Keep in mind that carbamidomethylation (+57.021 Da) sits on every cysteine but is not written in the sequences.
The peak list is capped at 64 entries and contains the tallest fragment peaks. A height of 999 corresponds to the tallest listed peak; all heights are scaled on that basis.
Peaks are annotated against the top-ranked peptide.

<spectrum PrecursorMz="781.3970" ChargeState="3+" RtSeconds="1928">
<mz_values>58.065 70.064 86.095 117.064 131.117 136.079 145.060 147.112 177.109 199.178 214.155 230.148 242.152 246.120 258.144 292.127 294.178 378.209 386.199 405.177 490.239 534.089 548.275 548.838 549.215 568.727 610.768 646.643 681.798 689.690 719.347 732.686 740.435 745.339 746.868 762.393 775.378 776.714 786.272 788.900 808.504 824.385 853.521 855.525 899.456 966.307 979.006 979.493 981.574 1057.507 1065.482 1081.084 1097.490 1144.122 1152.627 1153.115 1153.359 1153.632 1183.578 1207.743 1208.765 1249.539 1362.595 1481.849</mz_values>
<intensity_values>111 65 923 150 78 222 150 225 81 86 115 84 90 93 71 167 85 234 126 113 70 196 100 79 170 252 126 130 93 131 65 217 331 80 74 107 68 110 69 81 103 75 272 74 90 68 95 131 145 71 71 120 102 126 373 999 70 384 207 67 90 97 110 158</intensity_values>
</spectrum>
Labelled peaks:
ion	m/z
y1 +K	147.11
y2 +F	294.18
y6	740.44
y7 +L	853.52
y8 +Q	981.57
y10 +LL	1207.74
b2 +GS	145.06
b3 +L	258.14
b4 +Q	386.20
b7 +YQF	824.39
a2	117.06
a3	230.15
int. FGS	292.13
imm. P	70.06
imm. L/I	86.10
Rank 1: GSLQYQFGSELLQLPVHLFK plus a calcium ion in place of two protons (+37.947 Da), site not determined
Posterior probability: 0.90
Precursor neutral mass: 2341.169 Da

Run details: Digestion was done with trypsin. Acquired with CID fragmentation.